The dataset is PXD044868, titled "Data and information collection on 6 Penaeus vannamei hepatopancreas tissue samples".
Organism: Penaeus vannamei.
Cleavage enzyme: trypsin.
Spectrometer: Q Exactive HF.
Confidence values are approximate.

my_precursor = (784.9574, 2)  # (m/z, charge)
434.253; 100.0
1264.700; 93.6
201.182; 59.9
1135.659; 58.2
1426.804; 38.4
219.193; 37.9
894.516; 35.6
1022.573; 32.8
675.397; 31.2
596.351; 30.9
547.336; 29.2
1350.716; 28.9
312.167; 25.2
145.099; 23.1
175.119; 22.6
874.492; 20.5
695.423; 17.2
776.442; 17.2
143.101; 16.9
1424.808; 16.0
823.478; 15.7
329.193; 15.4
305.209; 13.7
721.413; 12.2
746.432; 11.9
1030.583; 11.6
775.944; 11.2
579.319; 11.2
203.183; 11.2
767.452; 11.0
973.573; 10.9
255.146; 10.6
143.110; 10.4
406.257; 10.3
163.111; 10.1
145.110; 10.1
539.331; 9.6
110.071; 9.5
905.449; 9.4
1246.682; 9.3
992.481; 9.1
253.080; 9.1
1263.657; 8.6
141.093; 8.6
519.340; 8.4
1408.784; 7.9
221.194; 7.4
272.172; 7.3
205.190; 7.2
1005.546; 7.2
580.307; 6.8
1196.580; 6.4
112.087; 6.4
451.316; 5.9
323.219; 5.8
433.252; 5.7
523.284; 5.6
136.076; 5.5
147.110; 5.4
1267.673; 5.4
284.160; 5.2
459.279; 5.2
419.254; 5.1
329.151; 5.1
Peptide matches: {"[+304.2054]-ELQAQVGPIGPR": 0.99}
Molecular formula: C62[13C]7H117N20[15N]O20 | Calculated monoisotopic mass: 1567.8989 Da | Intensity explained: 50% | Backbone bonds with an ion: 10 of 11 | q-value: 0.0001 | From protein: Fibril-forming collagen alpha chain-like (C7M84_006818, A0A423TE44) | Position in protein: 400-411 | Precursor neutral mass: 1567.900 Da | Specificity: one end was not made by the enzyme
Fragment matches:
112.087	imm. R-NH3
175.119	y1+
255.146	y2-NH3+
272.172	y2+
312.167	y3-NH3+
329.193	y3+
406.257	a1+
434.253	b1+
519.340	a2+
539.331	y5+
547.336	b2+
579.319	y6-NH3+
596.351	y6+
675.397	b3+
695.423	y7+
746.432	b4+
775.944	p-H2O++
776.442	p-NH3++
823.478	y8+
874.492	b5+
894.516	y9+
1005.546	y10-NH3+
1022.573	y10+
1030.583	b7+
1135.659	y11+